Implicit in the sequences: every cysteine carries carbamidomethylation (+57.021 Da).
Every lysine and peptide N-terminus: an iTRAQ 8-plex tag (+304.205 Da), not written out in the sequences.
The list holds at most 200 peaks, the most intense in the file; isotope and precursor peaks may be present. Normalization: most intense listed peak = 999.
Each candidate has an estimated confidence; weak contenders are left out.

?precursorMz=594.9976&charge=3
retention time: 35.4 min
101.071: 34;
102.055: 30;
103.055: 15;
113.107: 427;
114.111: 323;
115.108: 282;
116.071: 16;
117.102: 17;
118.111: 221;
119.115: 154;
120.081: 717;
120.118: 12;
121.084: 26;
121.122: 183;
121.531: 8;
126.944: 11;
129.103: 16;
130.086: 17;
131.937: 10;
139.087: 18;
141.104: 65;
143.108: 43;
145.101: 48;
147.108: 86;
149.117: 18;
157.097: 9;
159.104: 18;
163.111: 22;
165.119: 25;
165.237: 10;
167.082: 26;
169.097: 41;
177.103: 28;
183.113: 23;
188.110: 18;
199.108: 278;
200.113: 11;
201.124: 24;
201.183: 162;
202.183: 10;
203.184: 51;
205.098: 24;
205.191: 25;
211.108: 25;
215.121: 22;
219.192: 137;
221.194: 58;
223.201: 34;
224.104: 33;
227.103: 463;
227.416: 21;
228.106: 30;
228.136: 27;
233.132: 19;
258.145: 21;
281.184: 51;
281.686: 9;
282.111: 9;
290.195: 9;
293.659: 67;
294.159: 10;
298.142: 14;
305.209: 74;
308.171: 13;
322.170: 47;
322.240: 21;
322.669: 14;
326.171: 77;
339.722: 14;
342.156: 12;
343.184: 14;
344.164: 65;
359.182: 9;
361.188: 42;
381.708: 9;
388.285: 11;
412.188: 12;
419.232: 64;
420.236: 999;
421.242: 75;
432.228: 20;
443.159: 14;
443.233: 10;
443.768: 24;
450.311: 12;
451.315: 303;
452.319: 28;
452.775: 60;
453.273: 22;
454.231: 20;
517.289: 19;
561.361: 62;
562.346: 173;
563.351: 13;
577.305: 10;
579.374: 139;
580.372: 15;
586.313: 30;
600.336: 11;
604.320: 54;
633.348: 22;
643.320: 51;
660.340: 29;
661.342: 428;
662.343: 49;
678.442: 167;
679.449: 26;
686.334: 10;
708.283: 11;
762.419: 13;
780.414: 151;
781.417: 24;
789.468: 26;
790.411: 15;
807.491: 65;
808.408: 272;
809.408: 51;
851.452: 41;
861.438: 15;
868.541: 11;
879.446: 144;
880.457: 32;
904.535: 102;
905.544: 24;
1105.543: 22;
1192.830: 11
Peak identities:
y1 +K: 451.315
y2 +Q: 579.374
y3 +V: 678.442
y3^2+: 339.722
y5 +PE: 904.535
y5^2+: 452.775
b1 +D: 420.236
b2 +P: 517.289
b3 +S: 604.320
b4 +G: 661.342
b5 +F: 808.408
b6 +A: 879.446
b8 +PE: 1105.543
y2-18: 561.361
y2-17: 562.346
y4-18: 789.468
y5-18^2+: 443.768
b3-18: 586.313
b6-18: 861.438
a4: 633.348
a5: 780.414
a6: 851.452
internal AP: 169.097
internal GF-28: 177.103
internal PE-28: 199.108
internal GF: 205.098
internal PE: 227.103
internal PEV: 326.171
immonium Q: 101.071
immonium E: 102.055
intact tag: 305.209
reporter ion: 113.107
reporter ion: 114.111
reporter ion: 115.108
reporter ion: 117.102
reporter ion: 118.111
reporter ion: 119.115
reporter ion: 120.118
reporter ion: 121.122
internal PE-28 iso1: 200.113
internal PE iso1: 228.106
b1 iso1: 421.242
y1 iso1: 452.319
y5^2+ iso1: 453.273
y2-17 iso1: 563.351
y2 iso1: 580.372
b4 iso1: 662.343
y3 iso1: 679.449
a5 iso1: 781.417
b5 iso1: 809.408
b6 iso1: 880.457
y5 iso1: 905.544
Possible peptides:
* DPSGFAPEVQK (99%)
Modifications: only the fixed ones; Precursor mass error: -3.6 ppm; Bond coverage: 9 of 10; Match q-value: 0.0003

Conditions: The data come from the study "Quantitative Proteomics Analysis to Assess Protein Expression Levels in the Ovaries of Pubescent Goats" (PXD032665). The sample material stems from Capra hircus. Sample conditions: strain: Anhui white goat; material: ovary; itraq mix: prepubertal and pubertal ovaries. The peptides come from proteins digested with trypsin. Instrument of acquisition: Q Exactive HF.